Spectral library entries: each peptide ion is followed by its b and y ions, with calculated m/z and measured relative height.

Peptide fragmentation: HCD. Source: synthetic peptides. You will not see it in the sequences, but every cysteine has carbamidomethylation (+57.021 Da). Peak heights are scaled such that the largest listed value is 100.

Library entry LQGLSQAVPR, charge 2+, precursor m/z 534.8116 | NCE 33
175.1190[16] (y1)
242.1499[31] (b2)
272.1717[30] (y2)
299.1714[24] (b3)
371.2401[7] (y3)
414.2403[2] (y8++)
442.2773[14] (y4)
478.2696[3] (y9++)
570.3358[9] (y5)
627.3461[3] (b6)
657.3679[37] (y6)
770.4519[8] (y7)
827.4734[100] (y8)
955.5320[6] (y9)

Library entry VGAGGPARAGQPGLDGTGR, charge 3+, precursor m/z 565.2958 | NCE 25
157.0972[31] (b2)
228.1343[19] (b3)
285.1557[7] (b4)
309.6639[1] (y6++)
333.6877[2] (b8++)
342.1772[10] (b5)
369.2063[2] (b9++)
386.7010[100] (y8++)
390.2096[16] (y4)
397.7170[2] (b10++)
461.7463[34] (b11++)
505.2365[22] (y5)
510.2671[5] (b7)
510.2727[5] (b12++)
514.7596[1] (y11++)
538.7834[8] (b13++)
592.8102[4] (y12++)
595.3254[5] (b14++)
618.3206[7] (y6)
628.3287[1] (y13++)
652.8389[3] (b15++)
666.3682[1] (b8)
675.3420[11] (y7)
676.8551[52] (y14++)
705.3658[38] (y15++)
733.8766[78] (y16++)
769.3951[47] (y17++)
772.3948[55] (y8)
794.4268[4] (b10)
797.9059[95] (y18++)
922.4854[31] (b11)

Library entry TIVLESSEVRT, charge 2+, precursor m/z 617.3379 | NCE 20
120.0655[1] (y1)
215.1390[88] (b2)
276.1666[15] (y2)
314.2074[65] (b3)
375.2350[9] (y3)
404.1958[1] (y7++)
427.2915[20] (b4)
460.7378[3] (y8++)
504.2776[9] (y4)
510.2720[38] (y9++)
556.3341[19] (b5)
557.8088[31] (b10++)
566.8140[2] (y10++)
591.3097[22] (y5)
643.3661[7] (b6)
678.3417[57] (y6)
730.3981[1] (b7)
807.3843[70] (y7)
859.4407[4] (b8)
920.4683[79] (y8)
958.5092[5] (b9)
1019.5367[100] (y9)
1114.6102[1] (b10)

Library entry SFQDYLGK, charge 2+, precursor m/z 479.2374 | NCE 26
147.1128[3] (y1)
204.1343[22] (y2)
235.1077[27] (b2)
317.2183[10] (y3)
362.1872[7] (y6++)
363.1663[3] (b3)
435.7214[13] (y7++)
478.1932[2] (b4)
480.2816[15] (y4)
595.3086[36] (y5)
641.2566[1] (b5)
723.3672[100] (y6)
754.3406[1] (b6)
870.4356[3] (y7)

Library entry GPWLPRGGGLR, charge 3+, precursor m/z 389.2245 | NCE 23
155.0815[9] (b2)
175.1190[1] (y1)
308.1879[1] (y6++)
341.1608[7] (b3)
354.2030[1] (b6++)
356.7143[31] (y7++)
402.2459[1] (y4)
413.2563[32] (y8++)
454.2449[1] (b4)
459.2674[1] (y5)
506.2960[100] (y9++)
554.8223[1] (y10++)
712.4213[1] (y7)

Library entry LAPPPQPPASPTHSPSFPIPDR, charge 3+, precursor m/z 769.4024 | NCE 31
175.1190[20] (y1)
185.1284[9] (b2)
282.1812[8] (b3)
299.1714[4] (y5++)
379.2340[4] (b4)
387.1987[6] (y3)
464.7480[10] (y8++)
508.2640[6] (y9++)
576.7935[7] (y10++)
597.3355[19] (y5)
719.3597[5] (y13++)
744.4039[4] (y6)
803.4046[9] (y15++)
831.4359[7] (y7)
851.9310[100] (y16++)
928.4887[77] (y8)
964.4867[29] (y18++)
1013.0131[34] (y19++)
1015.5208[30] (y9)
1061.5394[13] (y20++)

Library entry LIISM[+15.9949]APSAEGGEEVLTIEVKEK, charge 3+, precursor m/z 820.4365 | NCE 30
147.1128[6] (y1)
227.1754[73] (b2)
276.1554[8] (y2)
340.2595[8] (b3)
404.2504[17] (y3)
427.2915[3] (b4)
480.2922[5] (y8++)
503.3188[16] (y4)
574.3269[4] (b5)
632.3614[24] (y5)
645.3640[10] (b6)
715.8905[6] (y13++)
745.4454[17] (y6)
780.4118[6] (y14++)
815.9304[4] (y15++)
846.4931[37] (y7)
859.4464[7] (y16++)
907.9727[100] (y17++)
943.4913[40] (y18++)
959.5771[30] (y8)
1017.0090[8] (y19++)
1029.5286[6] (b10)
1058.6456[12] (y9)
1060.5250[23] (y20++)
1086.5499[4] (b11)
1117.0670[13] (y21++)
1187.6882[8] (y10)
1373.7522[6] (y12)
1430.7737[14] (y13)
1559.8163[9] (y14)
1814.9382[4] (y17)

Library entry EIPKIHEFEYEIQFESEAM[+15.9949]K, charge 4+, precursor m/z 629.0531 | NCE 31
147.1128[25] (y1)
243.1339[100] (b2)
294.1482[15] (y2)
365.1853[26] (y3)
429.1891[4] (y7++)
494.2279[10] (y4)
497.7715[6] (b8++)
562.2928[7] (b9++)
581.2599[50] (y5)
643.8244[12] (b10++)
708.3457[14] (b11++)
710.3026[29] (y6)
764.8878[18] (b12++)
828.9171[11] (b13++)
857.3710[25] (y7)

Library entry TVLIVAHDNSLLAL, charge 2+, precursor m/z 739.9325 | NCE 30
132.1019[42] (y1)
201.1234[74] (b2)
203.1390[99] (y2)
314.2074[45] (b3)
316.2231[13] (y3)
427.2915[16] (b4)
429.3072[1] (y4)
482.2665[12] (b9++)
525.7825[50] (b10++)
526.3599[5] (b5)
582.3246[8] (b11++)
597.3970[4] (b6)
638.8666[2] (b12++)
734.4559[9] (b7)
849.4828[11] (b8)
882.4680[2] (y8)
953.5051[3] (y9)
963.5258[33] (b9)
1050.5579[100] (b10)
1052.5735[5] (y10)
1163.6418[87] (b11)
1276.7260[33] (b12)
1278.7416[5] (y12)
1347.7631[7] (b13)